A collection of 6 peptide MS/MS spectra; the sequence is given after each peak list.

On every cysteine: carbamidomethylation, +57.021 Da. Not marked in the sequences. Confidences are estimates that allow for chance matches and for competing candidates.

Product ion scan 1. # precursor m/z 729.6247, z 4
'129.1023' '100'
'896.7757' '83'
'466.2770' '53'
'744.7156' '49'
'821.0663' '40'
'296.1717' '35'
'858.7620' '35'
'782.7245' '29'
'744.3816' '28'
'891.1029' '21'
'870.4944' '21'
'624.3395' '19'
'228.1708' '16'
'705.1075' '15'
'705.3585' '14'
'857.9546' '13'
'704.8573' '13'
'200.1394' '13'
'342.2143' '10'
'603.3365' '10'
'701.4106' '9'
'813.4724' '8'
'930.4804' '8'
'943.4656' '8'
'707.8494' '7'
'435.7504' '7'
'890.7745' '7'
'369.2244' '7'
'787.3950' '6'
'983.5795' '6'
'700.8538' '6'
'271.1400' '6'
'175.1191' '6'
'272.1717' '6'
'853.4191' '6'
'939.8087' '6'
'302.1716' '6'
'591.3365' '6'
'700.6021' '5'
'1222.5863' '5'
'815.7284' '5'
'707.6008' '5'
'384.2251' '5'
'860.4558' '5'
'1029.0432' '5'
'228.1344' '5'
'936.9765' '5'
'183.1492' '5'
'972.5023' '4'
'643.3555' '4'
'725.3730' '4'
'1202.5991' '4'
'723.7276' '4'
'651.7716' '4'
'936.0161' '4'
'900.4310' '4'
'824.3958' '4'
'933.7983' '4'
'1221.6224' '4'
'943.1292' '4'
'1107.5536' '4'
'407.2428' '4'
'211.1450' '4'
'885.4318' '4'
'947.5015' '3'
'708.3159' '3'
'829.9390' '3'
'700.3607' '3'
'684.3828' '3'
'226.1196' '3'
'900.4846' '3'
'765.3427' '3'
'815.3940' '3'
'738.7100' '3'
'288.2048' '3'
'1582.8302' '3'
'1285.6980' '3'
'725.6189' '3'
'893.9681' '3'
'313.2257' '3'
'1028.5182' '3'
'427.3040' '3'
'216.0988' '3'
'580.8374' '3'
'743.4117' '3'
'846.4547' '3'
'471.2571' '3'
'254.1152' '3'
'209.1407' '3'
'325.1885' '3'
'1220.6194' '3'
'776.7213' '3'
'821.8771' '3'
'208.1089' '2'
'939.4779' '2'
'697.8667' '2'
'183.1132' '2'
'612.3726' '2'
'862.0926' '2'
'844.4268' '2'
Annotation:
  175.1191 y1+
  211.1450 b2-NH3+
  228.1344 int. VAG
  228.1708 b2+
  272.1717 y2+
  296.1717 y4++
  325.1885 b3-NH3+
  342.2143 b3+
  471.2571 int. KNID
  591.3365 y4+
  624.3395 y16+++
  684.3828 y12++
  704.8573 y25++++
  705.1075 y25++++ M+1
  705.3585 y25++++ M+2
  725.3730 y19+++
  744.3816 y20+++
  744.7156 y20+++ M+1
  782.7245 y21+++
  821.0663 y22+++
  857.9546 y15++
  858.7620 y23+++
  896.7757 y24+++
  930.4804 y8-NH3+
  939.4779 y25+++
  939.8087 y25+++ M+1
  947.5015 y8+
  972.5023 prec+++
  1028.5182 y18-NH3++
  1107.5536 y20-NH3++
  1222.5863 y22-NH3++
Peptide call: VKNIDDGTSDRPYSHALVAGIDRYPR - near certain
Mass error: +0.4 ppm
Cleavages seen: 14 of 25
Protein: Large ribosomal subunit protein eL27 (RPL27, P61353)
Measured neutral mass: 2914.470 Da
Order not fixed by the main ion series: T8-D10, P12-S14, H15-V18, A19-D22, R23-Y24

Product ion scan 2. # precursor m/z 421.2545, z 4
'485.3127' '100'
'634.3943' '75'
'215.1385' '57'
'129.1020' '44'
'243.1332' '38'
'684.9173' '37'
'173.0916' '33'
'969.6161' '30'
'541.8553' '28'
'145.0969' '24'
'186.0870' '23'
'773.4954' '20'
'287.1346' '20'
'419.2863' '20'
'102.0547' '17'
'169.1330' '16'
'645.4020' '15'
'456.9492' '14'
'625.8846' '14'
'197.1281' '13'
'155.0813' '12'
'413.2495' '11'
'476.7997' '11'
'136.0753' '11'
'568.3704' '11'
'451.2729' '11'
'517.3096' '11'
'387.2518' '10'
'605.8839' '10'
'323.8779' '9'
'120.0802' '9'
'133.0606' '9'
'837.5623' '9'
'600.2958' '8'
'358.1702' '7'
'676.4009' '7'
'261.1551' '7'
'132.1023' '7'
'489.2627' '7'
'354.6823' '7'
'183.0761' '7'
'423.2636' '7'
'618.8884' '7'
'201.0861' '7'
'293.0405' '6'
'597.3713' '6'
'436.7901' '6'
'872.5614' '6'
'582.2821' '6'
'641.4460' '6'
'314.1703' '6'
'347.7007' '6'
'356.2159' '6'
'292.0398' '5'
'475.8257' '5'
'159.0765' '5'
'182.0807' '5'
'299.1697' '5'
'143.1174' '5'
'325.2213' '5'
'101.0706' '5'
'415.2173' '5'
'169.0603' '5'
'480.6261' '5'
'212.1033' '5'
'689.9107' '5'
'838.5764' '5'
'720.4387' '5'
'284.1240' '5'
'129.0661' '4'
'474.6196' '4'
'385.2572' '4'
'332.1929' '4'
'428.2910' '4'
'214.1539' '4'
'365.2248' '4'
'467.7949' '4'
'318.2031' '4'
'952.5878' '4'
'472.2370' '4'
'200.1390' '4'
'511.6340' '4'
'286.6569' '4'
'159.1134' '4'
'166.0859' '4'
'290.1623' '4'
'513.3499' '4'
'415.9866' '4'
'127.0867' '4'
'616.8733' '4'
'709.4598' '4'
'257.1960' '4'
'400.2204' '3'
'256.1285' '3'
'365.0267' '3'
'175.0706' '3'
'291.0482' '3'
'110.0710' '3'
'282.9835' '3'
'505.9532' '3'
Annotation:
  101.0706 imm(Q)
  102.0547 imm(E)
  133.0606 y1+
  145.0969 int. AT-CO
  155.0813 int. AT-H2O
  159.0765 int. TG
  169.1330 int. PV-CO
  173.0916 int. AT
  183.0761 int. EA-H2O
  186.0870 int. GQ
  197.1281 int. PV
  200.1390 int. KA
  201.0861 int. EA
  215.1385 a2+
  243.1332 b2+
  257.1960 int. KK
  261.1551 y2+
  287.1346 int. TGQ
  299.1697 int. GQL
  314.1703 b3+
  323.8779 y9+++
  325.2213 int. PVK
  332.1929 y3+
  358.1702 int. ATGQ
  385.2572 int. KGKA
  387.2518 y7++
  400.2204 int. TGQL
  415.2173 b4+
  423.2636 y12+++
  436.7901 y8++
  456.9492 y13+++
  472.2370 b5+
  474.6196 b14+++
  476.7997 y9-NH3++
  480.6261 y14+++
  485.3127 y9++
  517.3096 y5+
  541.8553 y10++
  582.2821 b6-H2O+
  597.3713 y11-NH3++
  600.2958 b6+
  605.8839 y11++
  625.8846 y12-NH3++
  634.3943 y12++
  645.4020 y6+
  676.4009 y13-NH3++
  684.9173 y13++
  720.4387 y14++
  773.4954 y7+
  872.5614 y8+
  952.5878 y9-NH3+
  969.6161 y9+
Peptide call: LEATGQLPVKKGKAKN - near certain
Mass error: +0.1 ppm
Cleavages seen: 13 of 15
Protein: Elongation factor G, mitochondrial (GFM1, Q96RP9)
Measured neutral mass: 1680.989 Da
Order not fixed by the main ion series: L1-E2, G12-K13

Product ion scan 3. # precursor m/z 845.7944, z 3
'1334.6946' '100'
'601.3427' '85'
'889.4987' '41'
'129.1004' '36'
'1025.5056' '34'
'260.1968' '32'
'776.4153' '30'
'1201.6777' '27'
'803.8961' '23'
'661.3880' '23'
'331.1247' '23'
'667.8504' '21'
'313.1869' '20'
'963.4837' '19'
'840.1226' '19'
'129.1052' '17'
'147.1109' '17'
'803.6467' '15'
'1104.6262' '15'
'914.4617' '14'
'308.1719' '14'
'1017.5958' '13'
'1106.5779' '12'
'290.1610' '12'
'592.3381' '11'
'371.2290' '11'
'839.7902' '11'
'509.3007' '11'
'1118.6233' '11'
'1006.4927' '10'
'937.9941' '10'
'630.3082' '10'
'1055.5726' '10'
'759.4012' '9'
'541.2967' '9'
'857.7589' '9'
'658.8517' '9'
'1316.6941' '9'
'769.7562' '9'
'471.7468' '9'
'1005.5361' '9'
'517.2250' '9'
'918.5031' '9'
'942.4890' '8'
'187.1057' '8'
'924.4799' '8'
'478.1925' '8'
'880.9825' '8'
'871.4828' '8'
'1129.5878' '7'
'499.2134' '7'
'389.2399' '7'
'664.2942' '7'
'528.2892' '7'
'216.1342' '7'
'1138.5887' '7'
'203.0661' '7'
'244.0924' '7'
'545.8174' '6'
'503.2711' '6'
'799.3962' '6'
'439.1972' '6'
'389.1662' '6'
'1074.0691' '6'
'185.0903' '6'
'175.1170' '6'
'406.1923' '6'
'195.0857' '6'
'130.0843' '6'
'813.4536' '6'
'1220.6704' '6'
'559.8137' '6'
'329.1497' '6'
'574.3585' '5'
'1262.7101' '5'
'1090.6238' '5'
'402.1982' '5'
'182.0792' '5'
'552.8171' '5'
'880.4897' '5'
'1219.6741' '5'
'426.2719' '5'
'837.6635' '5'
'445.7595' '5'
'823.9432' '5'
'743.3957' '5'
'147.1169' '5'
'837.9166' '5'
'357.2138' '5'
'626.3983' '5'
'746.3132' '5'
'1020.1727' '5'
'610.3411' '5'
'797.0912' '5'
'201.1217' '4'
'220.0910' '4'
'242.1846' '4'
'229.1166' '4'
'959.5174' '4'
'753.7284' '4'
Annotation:
  130.0843 y1-NH3+
  147.1109 y1+
  185.0903 int. PS
  201.1217 a2+
  203.0661 int. DS
  216.1342 int. SK
  229.1166 b2+
  242.1846 y2-H2O+
  260.1968 y2+
  313.1869 int. PSK
  357.2138 b3+
  371.2290 y3-H2O+
  389.2399 y3+
  402.1982 int. SGKE
  426.2719 int. PSKL
  503.2711 b8++
  509.3007 y9++
  541.2967 int. PSKLD
  552.8171 y10++
  559.8137 b9++
  574.3585 y5+
  592.3381 y11-H2O++
  601.3427 y11++
  610.3411 b10++
  626.3983 b5+
  658.8517 y12++
  661.3880 y6+
  667.8504 b11++
  769.7562 y20+++
  776.4153 y7+
  823.9432 b14++
  839.7902 prec-H2O+++
  840.1226 prec-NH3+++
  871.4828 y8-H2O+
  880.4897 b15++
  889.4987 y8+
  918.5031 b7+
  937.9941 b16++
  1005.5361 b8+
  1017.5958 y9+
  1074.0691 b19++
  1090.6238 a9+
  1104.6262 y10+
  1118.6233 b9+
  1129.5878 b20-H2O++
  1138.5887 b20++
  1201.6777 y11+
  1219.6741 b10+
  1220.6704 b10+ M+1
  1316.6941 y12+
  1334.6946 b11+
Peptide call: LDKIRYESLTDPSKLDSGKELK - near certain
Mass error: +0.9 ppm
Cleavages seen: 17 of 21
Measured neutral mass: 2534.361 Da
Order not fixed by the main ion series: L1-D2, I4-R5, Y6-E7, G18-K19

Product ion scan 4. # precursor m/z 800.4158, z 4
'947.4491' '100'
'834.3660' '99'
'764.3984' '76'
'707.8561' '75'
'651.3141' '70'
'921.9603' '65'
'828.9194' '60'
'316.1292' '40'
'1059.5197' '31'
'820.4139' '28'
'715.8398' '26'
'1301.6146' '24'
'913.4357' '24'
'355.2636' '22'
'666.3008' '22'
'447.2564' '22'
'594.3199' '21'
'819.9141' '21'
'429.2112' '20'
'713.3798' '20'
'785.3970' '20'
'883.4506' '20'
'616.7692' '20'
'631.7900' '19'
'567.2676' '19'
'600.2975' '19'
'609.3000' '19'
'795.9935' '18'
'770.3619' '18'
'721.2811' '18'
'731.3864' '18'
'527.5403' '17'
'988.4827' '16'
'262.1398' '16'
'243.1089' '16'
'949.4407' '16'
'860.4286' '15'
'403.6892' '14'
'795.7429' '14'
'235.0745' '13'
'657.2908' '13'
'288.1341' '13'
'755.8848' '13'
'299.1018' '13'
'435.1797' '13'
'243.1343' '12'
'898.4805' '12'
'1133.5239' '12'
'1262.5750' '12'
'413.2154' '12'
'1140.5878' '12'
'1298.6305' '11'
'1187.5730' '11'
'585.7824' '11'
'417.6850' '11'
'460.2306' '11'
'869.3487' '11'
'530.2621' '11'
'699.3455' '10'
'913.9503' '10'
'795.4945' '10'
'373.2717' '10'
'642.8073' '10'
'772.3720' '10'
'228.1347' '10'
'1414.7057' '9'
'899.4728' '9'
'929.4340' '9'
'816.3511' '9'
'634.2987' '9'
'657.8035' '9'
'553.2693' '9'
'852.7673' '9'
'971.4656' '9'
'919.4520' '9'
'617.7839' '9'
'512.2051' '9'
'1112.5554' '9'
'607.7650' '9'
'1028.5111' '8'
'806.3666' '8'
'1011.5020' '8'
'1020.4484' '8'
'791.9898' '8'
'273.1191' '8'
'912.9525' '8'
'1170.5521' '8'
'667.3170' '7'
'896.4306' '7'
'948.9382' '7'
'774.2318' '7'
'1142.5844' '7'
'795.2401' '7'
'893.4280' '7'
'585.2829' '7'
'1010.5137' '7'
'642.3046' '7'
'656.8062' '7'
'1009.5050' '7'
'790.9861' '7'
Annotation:
  228.1347 int. LN
  243.1089 int. NQ
  243.1343 int. EL
  262.1398 y2+
  288.1341 int. WE-CO
  316.1292 int. WE
  429.2112 int. IWE
  447.2564 y4+
  530.2621 y9++
  585.2829 y10-H2O++
  585.7824 y10-NH3++
  594.3199 y5+
  642.3046 y11-H2O++
  642.8073 y11-NH3++
  651.3141 y11++
  699.3455 y12-NH3++
  707.8561 y12++
  713.3798 y6-H2O+
  731.3864 y6+
  755.8848 y13-NH3++
  764.3984 y13++
  819.9141 y14-H2O++
  820.4139 y14-NH3++
  828.9194 y14++
  860.4286 y7+
  912.9525 y15-H2O++
  913.4357 y15-NH3++
  921.9603 y15++
  971.4656 y8-NH3+
  988.4827 y8+
  1059.5197 y9+
  1112.5554 b11-H2O+
  1170.5521 y10-NH3+
  1187.5730 y10+
  1301.6146 y11+
  1414.7057 y12+
Peptide call: VVARSMGGKEDLIWELLNQAQEHFGKDK - very likely
Mass error: +1.5 ppm
Cleavages seen: 13 of 27
Protein: Serotransferrin (TF, P02787)
Measured neutral mass: 3197.634 Da
Order not fixed by the main ion series: V1-I13, G25-K26, D27-K28

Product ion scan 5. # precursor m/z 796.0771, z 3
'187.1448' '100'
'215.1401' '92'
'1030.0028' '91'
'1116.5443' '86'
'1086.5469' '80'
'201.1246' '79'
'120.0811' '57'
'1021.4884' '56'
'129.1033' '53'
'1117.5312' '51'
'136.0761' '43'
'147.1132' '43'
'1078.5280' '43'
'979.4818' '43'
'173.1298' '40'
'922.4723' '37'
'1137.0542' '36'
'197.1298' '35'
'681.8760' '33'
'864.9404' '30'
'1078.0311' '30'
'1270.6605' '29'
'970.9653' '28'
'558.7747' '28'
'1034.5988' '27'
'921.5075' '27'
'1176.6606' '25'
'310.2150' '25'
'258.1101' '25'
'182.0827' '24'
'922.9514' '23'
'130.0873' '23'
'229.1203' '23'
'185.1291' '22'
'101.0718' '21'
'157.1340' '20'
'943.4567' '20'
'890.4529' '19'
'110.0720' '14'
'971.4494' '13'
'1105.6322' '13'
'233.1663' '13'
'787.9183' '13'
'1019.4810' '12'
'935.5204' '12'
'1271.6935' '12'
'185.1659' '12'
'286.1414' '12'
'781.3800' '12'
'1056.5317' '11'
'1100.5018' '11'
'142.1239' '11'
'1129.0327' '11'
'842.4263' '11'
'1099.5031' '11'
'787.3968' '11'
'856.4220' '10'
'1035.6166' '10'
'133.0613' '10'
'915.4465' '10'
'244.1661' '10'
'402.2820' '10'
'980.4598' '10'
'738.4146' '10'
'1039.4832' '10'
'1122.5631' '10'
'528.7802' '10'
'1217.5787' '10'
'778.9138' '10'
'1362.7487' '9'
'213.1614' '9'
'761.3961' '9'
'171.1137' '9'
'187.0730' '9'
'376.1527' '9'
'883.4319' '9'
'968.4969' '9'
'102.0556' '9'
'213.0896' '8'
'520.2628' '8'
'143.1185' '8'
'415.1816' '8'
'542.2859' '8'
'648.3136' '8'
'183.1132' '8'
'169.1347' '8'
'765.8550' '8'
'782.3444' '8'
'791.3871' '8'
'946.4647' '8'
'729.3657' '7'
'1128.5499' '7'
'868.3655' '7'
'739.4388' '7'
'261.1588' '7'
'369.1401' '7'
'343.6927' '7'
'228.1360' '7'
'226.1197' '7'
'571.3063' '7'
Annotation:
  101.0718 imm(Q)
  102.0556 imm(E)
  133.0613 y1+
  187.1448 a2+
  197.1298 b2-H2O+
  215.1401 b2+
  310.2150 b3-H2O+
  520.2628 b9-NH3++
  528.7802 b9++
  558.7747 y9++
  648.3136 y5+
  761.3961 y6+
  856.4220 y14-NH3++
  864.9404 y14++
  883.4319 b8-NH3+
  890.4529 y7+
  970.9653 y16-NH3++
  979.4818 y16++
  1019.4810 y8+
  1021.4884 y17-NH3++
  1030.0028 y17++
  1056.5317 b9+
  1078.0311 b18++
  1078.5280 b18++ M+1
  1086.5469 y18++
  1099.5031 y9-NH3+
  1100.5018 y9-NH3+ M+1
  1116.5443 y9+
  1128.5499 y19-NH3++
  1137.0542 y19++
  1217.5787 y10+
  1270.6605 b11+
Peptide call: ITITNDQNRLTPEEIERMVN - near certain
Mass error: +5.7 ppm
Cleavages seen: 14 of 19
Protein: Endoplasmic reticulum chaperone BiP (HSPA5, P11021)
Measured neutral mass: 2385.209 Da
Order not fixed by the main ion series: N5-D6, Q7-R9, E16-M18

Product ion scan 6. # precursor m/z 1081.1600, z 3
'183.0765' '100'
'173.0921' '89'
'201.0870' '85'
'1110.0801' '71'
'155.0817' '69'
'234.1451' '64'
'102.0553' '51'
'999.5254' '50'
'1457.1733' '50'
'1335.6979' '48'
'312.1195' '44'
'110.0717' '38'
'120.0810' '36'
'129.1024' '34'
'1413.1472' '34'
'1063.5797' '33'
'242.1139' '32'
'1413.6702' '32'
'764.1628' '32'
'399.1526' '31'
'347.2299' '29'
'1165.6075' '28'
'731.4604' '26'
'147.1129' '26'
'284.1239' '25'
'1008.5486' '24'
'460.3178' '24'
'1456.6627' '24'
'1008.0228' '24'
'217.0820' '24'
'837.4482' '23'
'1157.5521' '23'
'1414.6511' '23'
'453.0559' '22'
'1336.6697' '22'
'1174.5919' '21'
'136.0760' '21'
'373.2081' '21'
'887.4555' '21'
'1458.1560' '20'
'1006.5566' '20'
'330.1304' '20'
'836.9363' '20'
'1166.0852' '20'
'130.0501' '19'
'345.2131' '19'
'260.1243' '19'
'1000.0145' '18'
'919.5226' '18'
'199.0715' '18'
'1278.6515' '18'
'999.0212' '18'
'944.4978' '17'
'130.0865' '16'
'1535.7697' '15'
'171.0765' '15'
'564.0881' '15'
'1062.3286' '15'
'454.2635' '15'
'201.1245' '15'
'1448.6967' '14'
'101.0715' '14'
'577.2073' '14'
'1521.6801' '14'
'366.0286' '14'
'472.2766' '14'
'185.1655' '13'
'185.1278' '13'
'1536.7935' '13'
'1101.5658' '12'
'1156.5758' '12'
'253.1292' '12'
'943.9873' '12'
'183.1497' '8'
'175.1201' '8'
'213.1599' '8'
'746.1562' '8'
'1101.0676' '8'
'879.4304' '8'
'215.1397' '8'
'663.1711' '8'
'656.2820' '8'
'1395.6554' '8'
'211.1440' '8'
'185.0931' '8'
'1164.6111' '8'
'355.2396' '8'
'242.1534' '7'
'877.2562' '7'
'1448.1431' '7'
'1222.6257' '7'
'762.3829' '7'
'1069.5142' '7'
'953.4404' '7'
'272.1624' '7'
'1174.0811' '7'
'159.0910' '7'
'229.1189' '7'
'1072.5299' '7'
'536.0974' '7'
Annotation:
  101.0715 imm(Q)
  102.0553 imm(E)
  110.0717 imm(H)
  120.0810 imm(F)
  129.1024 y1-H2O+
  130.0865 y1-NH3+
  147.1129 y1+
  234.1451 y2+
  272.1624 int. GTL
  347.2299 y3+
  460.3178 y4+
  731.4604 y7+
  836.9363 y18++
  887.4555 y19++
  919.5226 y9+
  943.9873 y20++
  999.0212 y21-H2O++
  999.5254 y21-NH3++
  1006.5566 y10+
  1008.0228 y21++
  1063.5797 y11+
  1101.0676 y23-H2O++
  1101.5658 y23-NH3++
  1110.0801 y23++
  1164.6111 y12+
  1165.6075 y24-NH3++
  1278.6515 y14+
  1335.6979 y15+
  1448.1431 b28++
Peptide call: (carb)-SESCDCLQGFQLTHSLGGGTGSGMGTLLISK - very likely
Mass error: -8.3 ppm
Cleavages seen: 16 of 30
Measured neutral mass: 3240.458 Da
Order not fixed by the main ion series: S1-Q8, G9-F10, H14-L16, G23-M24, G25-L27

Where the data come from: In terms of species, the sample is from Homo sapiens. Method used for fragmentation: HCD.